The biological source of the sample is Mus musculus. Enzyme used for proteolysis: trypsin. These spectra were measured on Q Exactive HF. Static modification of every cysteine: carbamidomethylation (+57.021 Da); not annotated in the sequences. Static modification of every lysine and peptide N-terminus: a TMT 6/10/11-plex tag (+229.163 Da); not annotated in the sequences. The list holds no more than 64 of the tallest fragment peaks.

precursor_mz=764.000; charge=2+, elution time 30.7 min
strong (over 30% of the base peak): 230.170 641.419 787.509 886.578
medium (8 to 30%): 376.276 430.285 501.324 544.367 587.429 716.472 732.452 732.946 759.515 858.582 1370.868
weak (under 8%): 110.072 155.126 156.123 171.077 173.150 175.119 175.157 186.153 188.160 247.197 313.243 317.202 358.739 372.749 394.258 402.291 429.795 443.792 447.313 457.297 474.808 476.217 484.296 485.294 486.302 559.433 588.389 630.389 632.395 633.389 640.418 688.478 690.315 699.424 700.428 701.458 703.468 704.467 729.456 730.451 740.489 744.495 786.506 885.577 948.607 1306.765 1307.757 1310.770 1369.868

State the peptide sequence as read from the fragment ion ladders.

Precursor (2+) at m/z 764.000: neutral mass 1525.985 Da.

Start at 19.018 (water plus a proton) and follow the y series from the C-terminus:
y1 376.276: +357.258 = K(+229.16)
y2 447.313: +71.037 = A
y3 544.367: +97.054 = P
y4 641.419: +97.052 = P
y5 740.489: +99.070 = V
Mass difference, last y ion to MH+: 786.50 = residues not identified by this step

Beginning at a proton (1.007), read the b ions from the N-terminus:
b1 587.429: +586.422 = K(+229.16) with the terminal +229.16
b2 716.472: +129.043 = E
b3 787.509: +71.037 = A
b4 886.578: +99.069 = V

KEAVPPAK matches; calculated mass 1525.980 Da.

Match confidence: very high, 99%
Ions assigned: y1 (376.276), y2 (447.313), y3 (544.367), y4 (641.419), y5 (740.489), b1 (587.429), b2 (716.472), b3 (787.509), b4 (886.578), b4 2+ (443.792), y2-NH3 (430.285), a1 (559.433), a2 (688.478), a3 (759.515), a4 (858.582), whole tag (230.170)